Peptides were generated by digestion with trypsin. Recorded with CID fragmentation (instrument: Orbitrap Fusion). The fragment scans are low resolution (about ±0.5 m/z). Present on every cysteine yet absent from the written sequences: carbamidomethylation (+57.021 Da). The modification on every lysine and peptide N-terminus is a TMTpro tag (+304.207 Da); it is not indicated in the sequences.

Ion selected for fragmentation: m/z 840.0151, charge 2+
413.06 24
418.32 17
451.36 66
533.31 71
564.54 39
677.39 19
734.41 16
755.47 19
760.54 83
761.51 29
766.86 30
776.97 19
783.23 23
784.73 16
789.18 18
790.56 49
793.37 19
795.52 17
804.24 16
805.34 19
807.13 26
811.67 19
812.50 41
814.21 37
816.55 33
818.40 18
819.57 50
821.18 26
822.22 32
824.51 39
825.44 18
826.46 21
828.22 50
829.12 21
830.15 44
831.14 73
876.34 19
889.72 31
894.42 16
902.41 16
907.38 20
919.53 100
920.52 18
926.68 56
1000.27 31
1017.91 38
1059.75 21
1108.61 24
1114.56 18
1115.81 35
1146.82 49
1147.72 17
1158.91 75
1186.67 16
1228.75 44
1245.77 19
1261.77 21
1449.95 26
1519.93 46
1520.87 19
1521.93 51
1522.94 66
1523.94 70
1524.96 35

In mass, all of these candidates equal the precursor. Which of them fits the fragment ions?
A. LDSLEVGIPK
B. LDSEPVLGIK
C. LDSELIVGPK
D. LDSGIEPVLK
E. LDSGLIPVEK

Which one? D, LDSGIEPVLK.

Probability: 99%
Peak labels: 418.32 b1, 451.36 y1, 533.31 b2, 564.54 y2, 677.39 b4, 760.54 y4, 761.51 y4 isotope, 790.56 b5, 831.14 precursor-H2O^2, 889.72 y5, 919.53 b6, 920.52 b6 isotope, 1059.75 y7, 1115.81 b8, 1146.82 y8, 1147.72 y8 isotope, 1228.75 b9, 1261.77 y9